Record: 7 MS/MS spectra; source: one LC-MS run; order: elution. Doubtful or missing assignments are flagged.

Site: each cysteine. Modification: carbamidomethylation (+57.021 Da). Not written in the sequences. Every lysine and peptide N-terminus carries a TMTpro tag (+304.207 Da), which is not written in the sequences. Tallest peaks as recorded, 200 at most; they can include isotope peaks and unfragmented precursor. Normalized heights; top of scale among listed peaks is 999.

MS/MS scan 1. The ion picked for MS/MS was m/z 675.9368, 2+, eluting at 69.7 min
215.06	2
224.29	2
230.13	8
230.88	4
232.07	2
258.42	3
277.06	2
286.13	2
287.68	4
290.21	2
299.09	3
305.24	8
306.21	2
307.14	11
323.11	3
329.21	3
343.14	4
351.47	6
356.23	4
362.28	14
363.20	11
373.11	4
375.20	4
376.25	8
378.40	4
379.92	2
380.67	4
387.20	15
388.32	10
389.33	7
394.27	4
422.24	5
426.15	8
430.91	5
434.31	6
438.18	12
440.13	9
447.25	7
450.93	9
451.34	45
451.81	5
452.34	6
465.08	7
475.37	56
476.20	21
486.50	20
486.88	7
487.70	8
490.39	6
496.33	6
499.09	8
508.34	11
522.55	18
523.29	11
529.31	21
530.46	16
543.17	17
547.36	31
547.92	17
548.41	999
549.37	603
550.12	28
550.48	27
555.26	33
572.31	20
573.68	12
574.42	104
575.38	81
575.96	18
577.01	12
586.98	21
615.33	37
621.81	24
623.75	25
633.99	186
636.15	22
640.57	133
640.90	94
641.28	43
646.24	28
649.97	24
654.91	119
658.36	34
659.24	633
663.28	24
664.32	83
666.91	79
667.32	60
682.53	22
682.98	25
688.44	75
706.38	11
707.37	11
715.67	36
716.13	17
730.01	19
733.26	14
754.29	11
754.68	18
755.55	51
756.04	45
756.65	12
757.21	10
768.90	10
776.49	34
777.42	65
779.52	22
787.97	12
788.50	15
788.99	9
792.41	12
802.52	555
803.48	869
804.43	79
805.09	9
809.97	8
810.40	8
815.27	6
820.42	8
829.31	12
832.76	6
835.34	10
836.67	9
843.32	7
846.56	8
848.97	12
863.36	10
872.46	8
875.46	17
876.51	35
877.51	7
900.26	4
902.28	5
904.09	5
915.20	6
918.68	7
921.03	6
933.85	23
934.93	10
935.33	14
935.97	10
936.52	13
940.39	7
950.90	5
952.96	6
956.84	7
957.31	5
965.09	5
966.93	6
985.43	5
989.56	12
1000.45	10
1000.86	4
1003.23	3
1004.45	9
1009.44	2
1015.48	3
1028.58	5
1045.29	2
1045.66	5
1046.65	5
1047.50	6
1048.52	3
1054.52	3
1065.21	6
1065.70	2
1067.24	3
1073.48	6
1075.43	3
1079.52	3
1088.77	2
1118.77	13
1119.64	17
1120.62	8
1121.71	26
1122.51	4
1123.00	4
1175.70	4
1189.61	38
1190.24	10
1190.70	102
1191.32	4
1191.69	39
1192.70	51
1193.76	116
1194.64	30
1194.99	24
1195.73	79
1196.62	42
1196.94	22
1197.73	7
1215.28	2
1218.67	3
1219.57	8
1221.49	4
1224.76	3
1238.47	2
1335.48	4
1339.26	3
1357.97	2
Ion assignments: 451.34: y1, 475.37: b2, 476.20: b2 isotope, 548.41: y2, 574.42: b3, 663.28: y3, 776.49: y4, 802.52: b5
Candidates:
* GLVIDPK isolated at M+1 - firm, 98%
Molecular formula: C50[13C]14H110N10[15N]4O16
Theoretical neutral mass: 1348.8575 Da

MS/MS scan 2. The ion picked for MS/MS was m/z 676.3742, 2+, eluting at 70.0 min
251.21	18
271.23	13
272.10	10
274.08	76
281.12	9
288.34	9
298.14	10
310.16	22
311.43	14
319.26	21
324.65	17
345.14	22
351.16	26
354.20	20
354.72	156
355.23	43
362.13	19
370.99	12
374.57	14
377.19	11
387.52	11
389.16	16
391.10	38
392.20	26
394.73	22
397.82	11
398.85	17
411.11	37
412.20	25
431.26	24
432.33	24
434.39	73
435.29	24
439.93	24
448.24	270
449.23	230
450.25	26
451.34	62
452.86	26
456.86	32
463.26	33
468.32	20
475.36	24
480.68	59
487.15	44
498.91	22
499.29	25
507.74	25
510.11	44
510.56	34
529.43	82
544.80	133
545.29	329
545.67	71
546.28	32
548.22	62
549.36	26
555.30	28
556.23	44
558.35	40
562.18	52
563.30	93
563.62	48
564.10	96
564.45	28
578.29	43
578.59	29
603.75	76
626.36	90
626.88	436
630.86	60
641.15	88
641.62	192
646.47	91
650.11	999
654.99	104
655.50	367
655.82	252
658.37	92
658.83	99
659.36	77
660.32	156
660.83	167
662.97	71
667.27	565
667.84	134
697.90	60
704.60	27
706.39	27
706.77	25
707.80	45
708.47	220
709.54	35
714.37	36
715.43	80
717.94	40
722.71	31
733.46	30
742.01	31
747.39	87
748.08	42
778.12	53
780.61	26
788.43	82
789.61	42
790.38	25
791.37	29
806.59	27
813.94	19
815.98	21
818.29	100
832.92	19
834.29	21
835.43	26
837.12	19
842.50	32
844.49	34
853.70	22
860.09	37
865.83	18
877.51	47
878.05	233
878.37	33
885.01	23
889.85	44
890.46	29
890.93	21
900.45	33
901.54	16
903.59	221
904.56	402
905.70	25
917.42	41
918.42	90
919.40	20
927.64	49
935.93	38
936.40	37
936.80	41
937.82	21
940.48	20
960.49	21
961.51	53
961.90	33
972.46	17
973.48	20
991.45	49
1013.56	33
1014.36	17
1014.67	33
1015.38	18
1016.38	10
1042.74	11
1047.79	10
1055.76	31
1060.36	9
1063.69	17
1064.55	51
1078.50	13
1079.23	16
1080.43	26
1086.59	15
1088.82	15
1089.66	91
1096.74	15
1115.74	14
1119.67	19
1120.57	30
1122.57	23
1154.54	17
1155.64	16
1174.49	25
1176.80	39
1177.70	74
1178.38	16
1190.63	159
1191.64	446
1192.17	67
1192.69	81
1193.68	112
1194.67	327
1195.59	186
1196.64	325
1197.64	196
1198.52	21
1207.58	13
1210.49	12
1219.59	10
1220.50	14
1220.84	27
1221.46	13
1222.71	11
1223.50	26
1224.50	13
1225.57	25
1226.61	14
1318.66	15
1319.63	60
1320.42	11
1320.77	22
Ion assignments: 434.39: b1, 435.29: b1 isotope, 448.24: y3, 545.29: b2-NH3, 563.30: y4, 658.37: b3-NH3 or y5-H2O, 667.27: prec-H2O^2+, 788.43: b4, 903.59: b5, 917.42: y7
Candidates:
* EQLLDCIR isolated at M+1 - tentative, 50%
* other - tentative, 50%

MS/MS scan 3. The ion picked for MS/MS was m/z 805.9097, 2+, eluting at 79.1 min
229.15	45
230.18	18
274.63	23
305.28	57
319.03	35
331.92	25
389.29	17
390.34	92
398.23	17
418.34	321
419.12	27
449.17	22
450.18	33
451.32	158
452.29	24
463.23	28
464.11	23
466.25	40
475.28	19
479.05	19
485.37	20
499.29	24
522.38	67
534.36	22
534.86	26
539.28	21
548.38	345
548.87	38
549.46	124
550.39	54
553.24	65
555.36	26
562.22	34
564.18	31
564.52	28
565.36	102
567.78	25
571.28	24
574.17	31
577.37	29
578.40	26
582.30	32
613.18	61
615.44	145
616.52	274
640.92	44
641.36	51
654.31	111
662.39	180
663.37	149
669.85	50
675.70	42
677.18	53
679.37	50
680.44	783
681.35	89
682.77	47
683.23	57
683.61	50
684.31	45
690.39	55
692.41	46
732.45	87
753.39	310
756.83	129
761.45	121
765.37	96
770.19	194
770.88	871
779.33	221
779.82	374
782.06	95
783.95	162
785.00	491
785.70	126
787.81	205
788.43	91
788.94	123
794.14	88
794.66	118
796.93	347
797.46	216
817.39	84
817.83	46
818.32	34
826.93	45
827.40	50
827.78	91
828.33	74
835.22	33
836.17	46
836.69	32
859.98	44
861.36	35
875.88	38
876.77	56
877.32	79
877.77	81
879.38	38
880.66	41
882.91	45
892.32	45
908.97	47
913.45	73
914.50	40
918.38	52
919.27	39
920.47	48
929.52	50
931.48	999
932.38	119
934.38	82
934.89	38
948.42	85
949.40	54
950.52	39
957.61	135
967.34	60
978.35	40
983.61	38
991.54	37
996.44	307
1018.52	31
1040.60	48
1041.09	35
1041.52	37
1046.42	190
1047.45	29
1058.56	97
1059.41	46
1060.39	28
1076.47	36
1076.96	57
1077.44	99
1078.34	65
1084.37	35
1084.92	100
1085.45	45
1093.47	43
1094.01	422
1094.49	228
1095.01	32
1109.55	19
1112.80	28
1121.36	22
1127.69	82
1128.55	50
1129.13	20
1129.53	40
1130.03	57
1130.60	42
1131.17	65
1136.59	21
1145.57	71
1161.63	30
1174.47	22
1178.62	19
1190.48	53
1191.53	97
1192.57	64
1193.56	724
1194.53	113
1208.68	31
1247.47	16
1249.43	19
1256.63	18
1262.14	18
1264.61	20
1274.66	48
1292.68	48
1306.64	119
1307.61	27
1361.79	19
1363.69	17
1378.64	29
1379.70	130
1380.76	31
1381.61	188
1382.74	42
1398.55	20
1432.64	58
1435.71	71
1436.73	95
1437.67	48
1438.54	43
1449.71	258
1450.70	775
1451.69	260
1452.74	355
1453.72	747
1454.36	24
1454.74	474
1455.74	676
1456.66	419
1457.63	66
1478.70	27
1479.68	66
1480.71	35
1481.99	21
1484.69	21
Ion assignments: 390.34: a1, 418.34: b1, 553.24: y5, 565.36: b2, 654.31: y6, 662.39: b3-H2O, 680.44: b3, 681.35: b3 isotope, 794.66: b4, 796.93: prec-H2O^2+, 817.39: y7, 913.45: y8-H2O, 931.48: y8, 932.38: y8 isotope, 957.61: b5, 1040.60: b6-H2O, 1046.42: y9, 1047.45: y9 isotope, 1058.56: b6, 1059.41: b6 isotope, 1127.69: b7-H2O, 1145.57: b7, 1193.56: y10, 1194.53: y10 isotope, 1274.66: b8-H2O, 1292.68: b8, 1361.79: b9-H2O, 1379.70: b9, 1380.76: b9 isotope, 1436.73: b10, 1437.67: b10 isotope
Candidates:
* LFDNYTSFSGR - firm, 99%
Molecular formula: C67[13C]7H108N16[15N]2O22
Theoretical neutral mass: 1609.8061 Da

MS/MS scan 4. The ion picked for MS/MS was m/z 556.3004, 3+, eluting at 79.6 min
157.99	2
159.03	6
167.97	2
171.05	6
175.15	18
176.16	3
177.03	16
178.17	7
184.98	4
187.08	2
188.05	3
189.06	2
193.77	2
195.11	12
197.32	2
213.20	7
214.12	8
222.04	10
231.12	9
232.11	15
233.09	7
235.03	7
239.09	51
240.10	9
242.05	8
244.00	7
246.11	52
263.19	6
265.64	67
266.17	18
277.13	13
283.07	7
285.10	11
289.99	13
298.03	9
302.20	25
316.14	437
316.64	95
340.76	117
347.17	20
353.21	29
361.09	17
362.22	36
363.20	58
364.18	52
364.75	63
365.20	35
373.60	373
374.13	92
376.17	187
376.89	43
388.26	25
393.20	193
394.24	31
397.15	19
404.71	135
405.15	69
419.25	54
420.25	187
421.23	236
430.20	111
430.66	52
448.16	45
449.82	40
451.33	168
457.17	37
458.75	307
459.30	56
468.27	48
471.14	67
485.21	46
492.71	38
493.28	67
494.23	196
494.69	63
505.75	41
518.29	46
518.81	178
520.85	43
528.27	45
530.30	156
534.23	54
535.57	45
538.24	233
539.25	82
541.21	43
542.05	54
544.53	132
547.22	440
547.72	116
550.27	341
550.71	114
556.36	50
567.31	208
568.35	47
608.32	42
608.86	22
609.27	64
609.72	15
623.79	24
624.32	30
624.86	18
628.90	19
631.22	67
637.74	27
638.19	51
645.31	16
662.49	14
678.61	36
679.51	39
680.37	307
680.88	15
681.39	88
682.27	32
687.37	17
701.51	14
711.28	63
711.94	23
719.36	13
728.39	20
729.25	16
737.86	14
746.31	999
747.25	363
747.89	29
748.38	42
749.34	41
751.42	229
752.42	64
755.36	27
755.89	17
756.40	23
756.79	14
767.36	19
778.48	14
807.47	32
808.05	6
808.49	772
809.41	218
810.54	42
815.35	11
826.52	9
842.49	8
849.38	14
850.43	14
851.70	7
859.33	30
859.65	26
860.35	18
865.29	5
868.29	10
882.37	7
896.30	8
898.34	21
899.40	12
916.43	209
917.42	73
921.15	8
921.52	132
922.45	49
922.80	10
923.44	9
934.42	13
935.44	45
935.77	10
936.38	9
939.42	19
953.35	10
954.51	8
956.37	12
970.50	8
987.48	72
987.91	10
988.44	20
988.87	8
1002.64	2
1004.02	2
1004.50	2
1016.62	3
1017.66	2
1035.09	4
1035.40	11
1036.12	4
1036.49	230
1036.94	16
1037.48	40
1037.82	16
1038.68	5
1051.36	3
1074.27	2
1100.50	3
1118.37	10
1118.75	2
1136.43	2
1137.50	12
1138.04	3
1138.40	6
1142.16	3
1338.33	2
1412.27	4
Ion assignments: 246.11: y2, 265.64: y4^2+, 316.14: y5^2+, 340.76: b3^2+, 373.60: y6^2+, 376.17: y3-NH3 or b4^2+, 393.20: y3, 394.24: y3 isotope, 404.71: b5^2+, 420.25: b1, 421.23: y7-H2O^2+, 430.20: y7^2+, 458.75: y8^2+, 494.23: y9^2+, 518.81: b7^2+, 530.30: y4, 550.27: prec-H2O^3+, 567.31: b2, 568.35: b2 isotope, 624.32: y11^2+, 631.22: y5, 680.37: b3, 746.31: y6, 747.25: y6 isotope, 751.42: b4, 752.42: b4 isotope, 808.49: b5, 809.41: b5 isotope, 859.33: y7, 916.43: y8, 917.42: y8 isotope, 921.52: b6, 922.45: b6 isotope, 987.48: y9, 1036.49: b7
Candidates:
* DFLAGIN[Deamidated]THFAR - firm, 99%
Molecular formula: C70[13C]7H116N18[15N]2O21
Theoretical neutral mass: 1665.8799 Da

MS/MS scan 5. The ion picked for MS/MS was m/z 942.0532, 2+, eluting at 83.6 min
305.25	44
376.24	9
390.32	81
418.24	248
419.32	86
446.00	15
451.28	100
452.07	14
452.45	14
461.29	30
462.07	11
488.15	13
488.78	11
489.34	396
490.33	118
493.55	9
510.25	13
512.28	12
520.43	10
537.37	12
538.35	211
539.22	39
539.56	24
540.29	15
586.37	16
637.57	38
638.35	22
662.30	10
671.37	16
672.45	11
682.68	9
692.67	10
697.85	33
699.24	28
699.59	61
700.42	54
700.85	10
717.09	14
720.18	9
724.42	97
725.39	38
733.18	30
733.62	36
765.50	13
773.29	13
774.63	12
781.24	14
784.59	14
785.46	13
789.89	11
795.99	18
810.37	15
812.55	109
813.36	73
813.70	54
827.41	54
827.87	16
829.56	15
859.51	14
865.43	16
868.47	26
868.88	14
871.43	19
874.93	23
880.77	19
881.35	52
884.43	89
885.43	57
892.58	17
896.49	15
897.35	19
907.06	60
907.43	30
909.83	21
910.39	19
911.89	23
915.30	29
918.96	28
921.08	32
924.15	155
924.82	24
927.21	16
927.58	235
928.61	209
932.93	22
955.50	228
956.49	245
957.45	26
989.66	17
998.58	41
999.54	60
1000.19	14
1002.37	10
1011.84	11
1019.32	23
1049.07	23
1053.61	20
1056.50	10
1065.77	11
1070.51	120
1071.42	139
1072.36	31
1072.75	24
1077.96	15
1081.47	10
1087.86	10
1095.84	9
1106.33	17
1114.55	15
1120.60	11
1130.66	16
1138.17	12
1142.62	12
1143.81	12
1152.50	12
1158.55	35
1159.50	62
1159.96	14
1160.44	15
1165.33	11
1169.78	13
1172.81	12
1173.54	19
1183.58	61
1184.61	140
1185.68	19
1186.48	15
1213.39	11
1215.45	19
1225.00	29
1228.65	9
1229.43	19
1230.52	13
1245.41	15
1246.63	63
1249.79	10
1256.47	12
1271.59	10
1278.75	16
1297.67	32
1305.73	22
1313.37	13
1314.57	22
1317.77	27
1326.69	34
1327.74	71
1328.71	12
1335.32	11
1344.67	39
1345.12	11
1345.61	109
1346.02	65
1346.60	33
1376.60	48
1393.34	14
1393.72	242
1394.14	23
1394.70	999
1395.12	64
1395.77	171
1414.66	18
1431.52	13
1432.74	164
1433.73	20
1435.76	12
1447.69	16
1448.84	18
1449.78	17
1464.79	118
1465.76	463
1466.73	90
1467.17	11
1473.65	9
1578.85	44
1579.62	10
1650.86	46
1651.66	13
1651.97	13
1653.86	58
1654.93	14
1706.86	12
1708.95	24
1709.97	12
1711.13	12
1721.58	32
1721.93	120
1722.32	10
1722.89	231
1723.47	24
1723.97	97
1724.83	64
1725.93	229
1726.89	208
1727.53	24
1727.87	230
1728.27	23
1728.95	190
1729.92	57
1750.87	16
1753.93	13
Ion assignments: 390.32: a1, 418.24: b1, 419.32: b1 isotope, 451.28: y1, 461.29: a2, 489.34: b2, 490.33: b2 isotope, 538.35: y2, 539.22: y2 isotope, 699.59: b4, 724.42: y4, 725.39: y4 isotope, 812.55: b5, 813.36: b5 isotope, 884.43: y5, 885.43: y5 isotope, 927.58: b6, 955.50: y6, 998.58: b7, 1070.51: y7, 1158.55: b8, 1183.58: y8, 1326.69: b10-H2O, 1344.67: b10, 1393.72: y10, 1464.79: y11
Candidates:
* LAPLLDACSVSK isolated at M+1 - firm, 99%
Molecular formula: C71[13C]14H146N16[15N]4O24S
Theoretical neutral mass: 1881.0891 Da

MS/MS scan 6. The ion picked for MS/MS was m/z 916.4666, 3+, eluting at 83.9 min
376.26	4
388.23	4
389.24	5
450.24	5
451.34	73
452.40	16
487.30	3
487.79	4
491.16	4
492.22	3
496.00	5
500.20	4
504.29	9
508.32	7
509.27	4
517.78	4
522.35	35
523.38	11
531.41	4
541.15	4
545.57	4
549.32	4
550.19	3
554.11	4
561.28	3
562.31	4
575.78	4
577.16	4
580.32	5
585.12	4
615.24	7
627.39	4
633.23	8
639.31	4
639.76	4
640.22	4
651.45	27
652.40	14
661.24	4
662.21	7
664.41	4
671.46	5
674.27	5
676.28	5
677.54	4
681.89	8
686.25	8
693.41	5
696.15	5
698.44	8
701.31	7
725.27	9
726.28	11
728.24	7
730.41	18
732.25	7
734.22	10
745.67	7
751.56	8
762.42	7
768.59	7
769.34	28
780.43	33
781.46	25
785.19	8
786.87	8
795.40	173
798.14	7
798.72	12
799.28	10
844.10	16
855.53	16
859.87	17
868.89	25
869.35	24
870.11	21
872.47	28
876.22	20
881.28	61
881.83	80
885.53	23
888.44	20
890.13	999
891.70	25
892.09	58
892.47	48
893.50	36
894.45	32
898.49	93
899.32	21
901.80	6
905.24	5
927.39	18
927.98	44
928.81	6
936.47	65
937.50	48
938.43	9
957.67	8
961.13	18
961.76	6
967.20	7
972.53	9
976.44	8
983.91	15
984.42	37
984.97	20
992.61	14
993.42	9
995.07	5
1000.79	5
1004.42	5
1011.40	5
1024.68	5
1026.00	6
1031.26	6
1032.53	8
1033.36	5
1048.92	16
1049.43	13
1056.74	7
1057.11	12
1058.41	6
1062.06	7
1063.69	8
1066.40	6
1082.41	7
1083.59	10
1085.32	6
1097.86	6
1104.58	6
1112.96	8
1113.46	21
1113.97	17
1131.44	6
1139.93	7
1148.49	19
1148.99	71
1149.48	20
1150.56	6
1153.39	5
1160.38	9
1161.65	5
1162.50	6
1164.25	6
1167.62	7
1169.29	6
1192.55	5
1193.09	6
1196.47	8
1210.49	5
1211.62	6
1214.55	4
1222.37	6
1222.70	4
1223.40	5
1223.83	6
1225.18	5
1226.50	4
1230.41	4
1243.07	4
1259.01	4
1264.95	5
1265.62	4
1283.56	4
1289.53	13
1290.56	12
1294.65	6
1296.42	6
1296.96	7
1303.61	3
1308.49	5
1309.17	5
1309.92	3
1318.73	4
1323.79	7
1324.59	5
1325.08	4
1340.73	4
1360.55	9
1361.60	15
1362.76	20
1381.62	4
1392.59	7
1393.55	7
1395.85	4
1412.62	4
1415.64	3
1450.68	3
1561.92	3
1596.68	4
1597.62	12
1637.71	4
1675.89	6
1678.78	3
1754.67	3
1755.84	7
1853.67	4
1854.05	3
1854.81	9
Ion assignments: 451.34: y1, 452.40: y1 isotope, 522.35: y2, 523.38: y2 isotope, 651.45: y3, 652.40: y3 isotope, 780.43: y4, 795.40: a5, 868.89: b14-H2O^2+, 936.47: b6, 937.50: b6 isotope, 984.42: b16^2+, 1113.46: b18^2+, 1148.99: b19^2+
Candidates:
* AACSELPEDDGFSAVIEEAK isolated at M+1 - good, 90%
Molecular formula: C106[13C]14H190N24[15N]4O42S
Theoretical neutral mass: 2745.3664 Da

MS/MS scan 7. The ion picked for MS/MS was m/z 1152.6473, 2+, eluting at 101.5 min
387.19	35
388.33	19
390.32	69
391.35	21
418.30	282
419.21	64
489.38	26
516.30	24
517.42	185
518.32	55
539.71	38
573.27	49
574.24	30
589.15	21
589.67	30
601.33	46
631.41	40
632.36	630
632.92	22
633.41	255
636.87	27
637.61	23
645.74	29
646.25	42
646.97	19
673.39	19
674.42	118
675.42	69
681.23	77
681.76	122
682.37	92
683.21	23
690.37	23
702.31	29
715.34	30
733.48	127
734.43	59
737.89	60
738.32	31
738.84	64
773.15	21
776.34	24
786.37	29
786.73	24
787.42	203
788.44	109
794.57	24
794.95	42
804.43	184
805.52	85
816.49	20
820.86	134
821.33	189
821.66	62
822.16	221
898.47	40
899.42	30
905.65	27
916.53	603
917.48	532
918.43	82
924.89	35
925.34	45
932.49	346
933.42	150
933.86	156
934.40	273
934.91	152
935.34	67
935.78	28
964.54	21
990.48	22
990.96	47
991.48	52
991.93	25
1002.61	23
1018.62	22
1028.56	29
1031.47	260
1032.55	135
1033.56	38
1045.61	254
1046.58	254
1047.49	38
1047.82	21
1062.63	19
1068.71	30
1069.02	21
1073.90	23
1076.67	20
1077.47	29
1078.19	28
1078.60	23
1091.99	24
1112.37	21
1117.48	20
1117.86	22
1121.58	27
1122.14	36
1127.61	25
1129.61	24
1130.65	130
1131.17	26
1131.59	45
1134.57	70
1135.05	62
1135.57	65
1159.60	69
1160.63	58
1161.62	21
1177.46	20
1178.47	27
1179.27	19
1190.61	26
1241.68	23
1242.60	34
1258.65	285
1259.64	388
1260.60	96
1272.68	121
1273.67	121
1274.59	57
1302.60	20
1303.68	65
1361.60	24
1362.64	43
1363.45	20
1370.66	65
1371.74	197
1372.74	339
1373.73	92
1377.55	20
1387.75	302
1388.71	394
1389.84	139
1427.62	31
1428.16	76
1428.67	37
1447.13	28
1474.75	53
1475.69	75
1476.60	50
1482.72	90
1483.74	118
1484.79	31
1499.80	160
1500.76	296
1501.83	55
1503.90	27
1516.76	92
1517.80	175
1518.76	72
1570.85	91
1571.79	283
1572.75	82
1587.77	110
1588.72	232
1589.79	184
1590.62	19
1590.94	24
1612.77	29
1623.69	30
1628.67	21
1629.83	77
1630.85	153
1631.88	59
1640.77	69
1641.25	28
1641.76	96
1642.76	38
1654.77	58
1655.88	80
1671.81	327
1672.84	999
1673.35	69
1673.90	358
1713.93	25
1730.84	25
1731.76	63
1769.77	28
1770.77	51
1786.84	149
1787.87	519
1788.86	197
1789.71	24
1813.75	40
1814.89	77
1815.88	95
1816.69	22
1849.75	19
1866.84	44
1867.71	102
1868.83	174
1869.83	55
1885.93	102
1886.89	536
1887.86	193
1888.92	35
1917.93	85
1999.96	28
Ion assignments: 387.19: y3, 390.32: a1, 418.30: b1, 419.21: b1 isotope, 489.38: a2, 516.30: y4, 517.42: b2, 518.32: b2 isotope, 573.27: y5, 632.36: b3, 674.42: y6, 715.34: b4-H2O, 733.48: b4, 734.43: b4 isotope, 787.42: y7, 788.44: y7 isotope, 804.43: b5, 805.52: b5 isotope, 898.47: y8-H2O, 916.53: y8, 932.49: b6, 933.42: b6 isotope, 1028.56: b7-NH3, 1031.47: y9, 1032.55: y9 isotope, 1045.61: b7, 1127.61: y10-NH3, 1160.63: b8, 1161.62: b8 isotope, 1241.68: y11-H2O, 1242.60: y11-NH3, 1259.64: y11, 1260.60: y11 isotope, 1370.66: b10-H2O, 1371.74: b10-NH3, 1372.74: y12, 1373.73: y12 isotope, 1388.71: b10, 1389.84: b10 isotope, 1482.72: y13-H2O, 1483.74: y13-NH3, 1484.79: y13-NH3 isotope, 1499.80: b11-H2O, 1500.76: y13, 1501.83: y13 isotope, 1517.80: b11, 1518.76: b11 isotope, 1571.79: y14, 1572.75: y14 isotope, 1612.77: b12-H2O, 1630.85: b12, 1631.88: b12 isotope, 1655.88: y15-NH3, 1672.84: y15, 1713.93: b13-H2O, 1787.87: y16, 1886.89: y17, 1887.86: y17 isotope, 1917.93: b15
Candidates:
* LVDTAQLN[Deamidated]LDEITGELVR - fair, 70%
* LVDTAQ[Deamidated]LNLDEITGELVR - speculative, 15%
* other - speculative, 15%

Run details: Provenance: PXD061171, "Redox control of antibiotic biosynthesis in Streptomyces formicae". Organism: Streptomyces formicae. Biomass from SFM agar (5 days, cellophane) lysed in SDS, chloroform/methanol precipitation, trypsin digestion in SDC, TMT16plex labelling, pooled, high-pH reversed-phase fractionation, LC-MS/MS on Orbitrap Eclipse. Experimental condition: material: whole-cell biomass; medium: SFM agar; time: 5 days growth. Digestion enzyme: trypsin. The fragmentation method was CID, and the measurements were made on Orbitrap Eclipse. The fragment scans are low resolution (about ±0.5 m/z).